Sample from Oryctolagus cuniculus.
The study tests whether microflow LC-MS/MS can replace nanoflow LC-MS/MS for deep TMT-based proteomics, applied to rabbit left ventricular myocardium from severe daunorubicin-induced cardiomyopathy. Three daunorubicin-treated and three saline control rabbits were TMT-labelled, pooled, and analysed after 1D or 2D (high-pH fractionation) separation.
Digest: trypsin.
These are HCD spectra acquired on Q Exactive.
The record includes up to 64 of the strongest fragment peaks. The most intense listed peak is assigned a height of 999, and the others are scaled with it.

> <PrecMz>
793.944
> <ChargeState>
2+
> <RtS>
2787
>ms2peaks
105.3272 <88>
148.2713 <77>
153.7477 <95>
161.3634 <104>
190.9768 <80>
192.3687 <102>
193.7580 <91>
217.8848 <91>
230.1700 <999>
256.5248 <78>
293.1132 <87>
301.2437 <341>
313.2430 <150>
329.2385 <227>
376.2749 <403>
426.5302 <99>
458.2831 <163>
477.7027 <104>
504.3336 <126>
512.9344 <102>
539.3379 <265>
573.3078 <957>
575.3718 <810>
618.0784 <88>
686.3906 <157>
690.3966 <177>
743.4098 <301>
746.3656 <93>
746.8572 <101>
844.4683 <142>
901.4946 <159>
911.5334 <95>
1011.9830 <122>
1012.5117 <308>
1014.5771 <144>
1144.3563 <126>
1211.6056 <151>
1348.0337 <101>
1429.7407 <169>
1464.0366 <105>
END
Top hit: (+229.16)-VEDLGPGN(+0.98)AQK(+229.16) (confidence 0.99)
Modifications: a TMT 6/10/11-plex tag on the N-terminus, deamidation on N8 and a TMT 6/10/11-plex tag on K11
Elemental formula: C63[13C]8H117N15[15N]2O23
Calculated mass: 1585.8717 Da
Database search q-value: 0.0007
Species: Oryctolagus cuniculus
Neutral mass: 1585.873 Da
Peaks accounted for:
230.1700 whole tag
301.2437 a1
329.2385 b1
376.2749 y1
458.2831 b2
504.3336 y2
573.3078 b3
575.3718 y3
686.3906 b4
690.3966 y4
743.4098 b5
844.4683 y6
901.4946 y7
1012.5117 b8
1014.5771 y8
1211.6056 b10